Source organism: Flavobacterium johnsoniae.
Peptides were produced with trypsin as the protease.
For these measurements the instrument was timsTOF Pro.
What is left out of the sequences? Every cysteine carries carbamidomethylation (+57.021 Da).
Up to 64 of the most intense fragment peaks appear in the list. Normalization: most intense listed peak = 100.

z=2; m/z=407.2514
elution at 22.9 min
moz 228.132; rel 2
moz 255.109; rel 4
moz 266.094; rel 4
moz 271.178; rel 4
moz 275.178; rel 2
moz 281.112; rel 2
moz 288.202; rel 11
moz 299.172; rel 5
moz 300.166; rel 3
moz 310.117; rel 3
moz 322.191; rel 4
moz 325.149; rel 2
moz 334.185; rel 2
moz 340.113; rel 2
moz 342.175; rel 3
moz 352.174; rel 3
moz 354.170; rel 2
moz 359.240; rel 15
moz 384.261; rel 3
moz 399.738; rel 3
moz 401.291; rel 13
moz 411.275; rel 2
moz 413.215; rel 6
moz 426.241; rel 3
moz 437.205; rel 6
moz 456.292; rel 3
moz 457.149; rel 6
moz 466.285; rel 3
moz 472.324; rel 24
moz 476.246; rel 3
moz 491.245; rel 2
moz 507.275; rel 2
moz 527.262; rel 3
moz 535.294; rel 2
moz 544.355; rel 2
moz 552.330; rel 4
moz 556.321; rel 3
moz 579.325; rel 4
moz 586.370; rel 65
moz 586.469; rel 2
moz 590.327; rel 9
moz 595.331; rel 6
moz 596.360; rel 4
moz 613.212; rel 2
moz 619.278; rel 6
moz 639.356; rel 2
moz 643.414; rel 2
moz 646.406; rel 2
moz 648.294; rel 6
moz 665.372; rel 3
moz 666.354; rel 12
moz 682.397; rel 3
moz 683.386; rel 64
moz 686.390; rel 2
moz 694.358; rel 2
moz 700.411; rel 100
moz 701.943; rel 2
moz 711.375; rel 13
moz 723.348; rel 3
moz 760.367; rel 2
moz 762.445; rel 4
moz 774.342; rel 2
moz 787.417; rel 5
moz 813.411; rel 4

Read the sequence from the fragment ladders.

Precursor at m/z 407.2514 and 2+, hence neutral mass 812.488 Da.

y series read C-terminus first; origin at water plus a proton (19.018):
y2 288.202: +269.184 = a gap (could be L/I + R, in either order)
y3 401.291: +113.089 = L/I
y4 472.324: +71.033 = A
y5 586.370: +114.046 = N
y6 700.411: +114.041 = N
From the last y ion to the whole peptide (MH+): 113.08 = L/I

b ladder from the N-terminus, baseline proton = 1.007:
b2 228.132: +227.125 = a gap (could be A + R, or L/I + N, or Q + V, in either order)
b3 342.175: +114.043 = N
b4 413.215: +71.040 = A
(MH+ - H2O) less the final b ion: 382.27 = residues left unassigned

Result: LNNAL[gap 269.184], incomplete where a mass is shown. L is written for L/I.

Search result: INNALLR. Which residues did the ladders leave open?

Gap 269.184 -> LR (269.185)
Peptide mass: 812.487 Da (calculated).

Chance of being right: 0.99
Annotated peaks: [(700.41, "y6"), (586.37, "y5"), (683.39, "y6-NH3"), (472.32, "y4"), (401.29, "y3"), (288.20, "y2"), (413.22, "b4"), (299.17, "internal NAL"), (271.18, "y2-NH3"), (384.26, "y3-NH3"), (342.18, "b3"), (325.15, "b3-NH3"), (228.13, "b2")]